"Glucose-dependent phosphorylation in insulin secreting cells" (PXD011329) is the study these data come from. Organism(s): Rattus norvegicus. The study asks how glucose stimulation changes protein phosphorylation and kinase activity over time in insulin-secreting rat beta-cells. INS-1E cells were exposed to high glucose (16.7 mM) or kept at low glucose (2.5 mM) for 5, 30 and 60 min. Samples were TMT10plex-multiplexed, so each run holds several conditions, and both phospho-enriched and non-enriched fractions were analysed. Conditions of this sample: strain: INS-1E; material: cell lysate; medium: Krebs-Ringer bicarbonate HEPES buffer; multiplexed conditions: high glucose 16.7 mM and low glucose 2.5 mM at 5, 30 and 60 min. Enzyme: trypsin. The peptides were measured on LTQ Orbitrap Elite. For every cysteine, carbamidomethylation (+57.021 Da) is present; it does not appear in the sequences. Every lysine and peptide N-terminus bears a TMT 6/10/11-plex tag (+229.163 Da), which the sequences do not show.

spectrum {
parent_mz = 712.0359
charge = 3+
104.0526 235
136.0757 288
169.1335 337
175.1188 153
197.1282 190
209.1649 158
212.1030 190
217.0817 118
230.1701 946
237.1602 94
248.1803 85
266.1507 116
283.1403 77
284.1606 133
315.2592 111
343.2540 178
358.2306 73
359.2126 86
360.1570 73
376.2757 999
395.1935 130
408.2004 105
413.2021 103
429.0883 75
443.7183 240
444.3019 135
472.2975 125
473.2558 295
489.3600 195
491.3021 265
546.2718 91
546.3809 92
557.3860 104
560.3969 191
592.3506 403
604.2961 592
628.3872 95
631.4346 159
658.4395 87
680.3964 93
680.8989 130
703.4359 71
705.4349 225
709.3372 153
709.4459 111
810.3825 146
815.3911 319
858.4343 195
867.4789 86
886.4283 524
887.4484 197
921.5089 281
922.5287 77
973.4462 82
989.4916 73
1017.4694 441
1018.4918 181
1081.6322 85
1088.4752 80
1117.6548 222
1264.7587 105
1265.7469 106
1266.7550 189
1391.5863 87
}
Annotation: 104.0526 [imm. M] | 230.1701 [tag ion] | 266.1507 [PVS-H2O internal] | 283.1403 [PNA internal] | 284.1606 [PVS internal] | 358.2306 [b_1] | 376.2757 [y_1] | 413.2021 [PVSE internal] | 473.2558 [b_2] | 491.3021 [y_2] | 592.3506 [y_3] | 604.2961 [b_3] | 705.4349 [y_4] | 815.3911 [b_5] | 858.4343 [a_6] | 886.4283 [b_6] | 921.5089 [y_6] | 1017.4694 [b_7]
Call: QDMPNAMPVSELTDK (0.99)
Modifications: only the fixed ones; Calculated monoisotopic mass: 2133.0852 Da; Intensity explained: 50%; Protein match: ADP-ribosylation factor 5 (Arf5, P84083); Residues: 128-142; Taxon: Rattus norvegicus; Residues whose order the peaks leave open: P4-N5, P8-V9, S10-E11